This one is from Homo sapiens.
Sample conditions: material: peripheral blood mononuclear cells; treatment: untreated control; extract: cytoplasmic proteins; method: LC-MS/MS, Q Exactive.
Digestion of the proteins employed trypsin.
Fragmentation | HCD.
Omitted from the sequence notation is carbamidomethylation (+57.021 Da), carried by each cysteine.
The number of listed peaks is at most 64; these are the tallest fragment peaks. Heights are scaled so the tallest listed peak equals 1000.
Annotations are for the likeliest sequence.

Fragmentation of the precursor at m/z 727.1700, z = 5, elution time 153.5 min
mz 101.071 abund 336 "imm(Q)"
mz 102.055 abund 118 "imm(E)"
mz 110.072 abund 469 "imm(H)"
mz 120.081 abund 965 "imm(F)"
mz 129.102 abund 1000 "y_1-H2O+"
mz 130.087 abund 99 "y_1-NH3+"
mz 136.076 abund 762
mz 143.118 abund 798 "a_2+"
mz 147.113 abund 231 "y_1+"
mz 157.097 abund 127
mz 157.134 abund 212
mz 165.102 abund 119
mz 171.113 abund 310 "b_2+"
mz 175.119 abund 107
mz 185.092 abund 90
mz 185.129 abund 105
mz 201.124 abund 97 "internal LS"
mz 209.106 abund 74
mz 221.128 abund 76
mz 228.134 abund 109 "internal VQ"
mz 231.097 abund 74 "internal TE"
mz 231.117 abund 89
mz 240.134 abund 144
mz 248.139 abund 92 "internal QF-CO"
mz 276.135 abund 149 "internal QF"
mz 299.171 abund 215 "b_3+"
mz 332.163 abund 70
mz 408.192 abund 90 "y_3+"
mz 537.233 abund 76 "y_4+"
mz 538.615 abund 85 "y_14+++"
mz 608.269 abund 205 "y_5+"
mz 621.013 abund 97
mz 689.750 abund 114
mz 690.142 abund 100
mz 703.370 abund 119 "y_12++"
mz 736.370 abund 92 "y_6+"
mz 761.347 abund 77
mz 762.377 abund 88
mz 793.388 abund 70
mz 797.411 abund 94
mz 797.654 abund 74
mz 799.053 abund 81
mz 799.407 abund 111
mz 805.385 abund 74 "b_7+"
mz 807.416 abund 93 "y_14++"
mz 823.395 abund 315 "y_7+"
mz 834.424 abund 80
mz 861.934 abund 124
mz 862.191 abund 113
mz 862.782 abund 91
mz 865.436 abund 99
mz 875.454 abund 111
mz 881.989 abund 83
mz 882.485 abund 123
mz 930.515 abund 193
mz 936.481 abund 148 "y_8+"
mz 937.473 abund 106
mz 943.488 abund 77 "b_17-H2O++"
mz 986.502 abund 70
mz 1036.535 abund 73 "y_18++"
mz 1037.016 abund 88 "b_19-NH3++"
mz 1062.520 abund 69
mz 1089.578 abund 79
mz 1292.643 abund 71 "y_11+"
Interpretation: AVQFTEEKLGQ(+0.98)AEKTELDAHLENLLSKAECTK (about even, 50%); or AVQFTEEKLGQAEKTELDAHLENLLSKAECTK via the M+1 peak (less likely, 35%)
Species: Homo sapiens